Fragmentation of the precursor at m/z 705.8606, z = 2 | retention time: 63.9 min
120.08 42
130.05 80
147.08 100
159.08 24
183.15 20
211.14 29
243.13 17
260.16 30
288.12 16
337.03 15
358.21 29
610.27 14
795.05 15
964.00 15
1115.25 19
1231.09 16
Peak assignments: 147.08 [y(1)], 260.16 [y(2)], 159.08 [b(2)], 288.12 [b(3)], 130.05 [y(1)-NH3], 243.13 [y(2)-NH3], 183.15 [int PL-CO], 211.14 [int PL], 358.21 [int PLF], 120.08 [F immonium]
Top candidate: TGEIETYPLFLQ (80%)
Precursor neutral mass: 1409.707 Da

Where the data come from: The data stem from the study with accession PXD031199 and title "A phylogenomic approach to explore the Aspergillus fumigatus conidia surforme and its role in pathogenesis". Experimental condition: material: conidial surface peptides (trypsin shaving); medium: potato dextrose agar. The peptides result from digestion with trypsin. Instrument = Q Exactive HF.